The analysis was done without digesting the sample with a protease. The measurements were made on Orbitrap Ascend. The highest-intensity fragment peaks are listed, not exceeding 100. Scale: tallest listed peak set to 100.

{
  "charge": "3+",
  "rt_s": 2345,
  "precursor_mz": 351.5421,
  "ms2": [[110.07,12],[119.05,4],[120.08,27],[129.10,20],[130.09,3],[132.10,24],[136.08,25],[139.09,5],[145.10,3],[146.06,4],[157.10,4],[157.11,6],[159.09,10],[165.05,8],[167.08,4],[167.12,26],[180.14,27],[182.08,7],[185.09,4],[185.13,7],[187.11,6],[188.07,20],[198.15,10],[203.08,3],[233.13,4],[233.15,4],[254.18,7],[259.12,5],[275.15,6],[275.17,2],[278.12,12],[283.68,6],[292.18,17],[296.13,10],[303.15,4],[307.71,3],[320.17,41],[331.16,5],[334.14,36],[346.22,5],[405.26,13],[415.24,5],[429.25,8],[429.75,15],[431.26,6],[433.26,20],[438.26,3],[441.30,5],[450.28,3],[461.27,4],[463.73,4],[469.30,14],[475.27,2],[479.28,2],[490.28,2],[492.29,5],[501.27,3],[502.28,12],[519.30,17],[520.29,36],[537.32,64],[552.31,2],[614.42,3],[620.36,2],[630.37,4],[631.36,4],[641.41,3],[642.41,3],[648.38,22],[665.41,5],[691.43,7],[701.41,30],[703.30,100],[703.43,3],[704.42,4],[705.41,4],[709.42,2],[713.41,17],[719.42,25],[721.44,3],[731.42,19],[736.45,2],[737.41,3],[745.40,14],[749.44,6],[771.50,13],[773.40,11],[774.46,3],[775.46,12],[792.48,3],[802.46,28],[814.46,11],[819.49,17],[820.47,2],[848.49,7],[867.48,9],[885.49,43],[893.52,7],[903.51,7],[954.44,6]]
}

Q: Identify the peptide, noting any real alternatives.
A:
* RYLSKATTL (99%)

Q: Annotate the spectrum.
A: y1+ +L at 132.10, y2+ +T at 233.15, y6+ at 620.36, b2+ +RY at 320.17, b3+ +L at 433.26, b4+ +S at 520.29, b5+ +K at 648.38, b6+ +A at 719.42, b7+ +T at 820.47, b2-NH3+ at 303.15, b3-H2O+ at 415.24, b4-H2O+ at 502.28, b5-H2O+ at 630.37, b5-NH3+ at 631.36, b6-H2O+ at 701.41, b7-H2O+ at 802.46, b8-H2O+ at 903.51, a2+ at 292.18, a3+ at 405.26, a4+ at 492.29, a6+ at 691.43, Y immonium at 136.08

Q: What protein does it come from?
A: Cell division cycle protein 16 homolog (CDC16, Q13042), residues 321 to 329.

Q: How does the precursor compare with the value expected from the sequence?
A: Theoretical m/z = 351.5415, thus error = +1.8 ppm.

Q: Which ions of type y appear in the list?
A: y1, y2 and y6.

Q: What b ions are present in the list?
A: b2, b3, b4, b5, b6 and b7.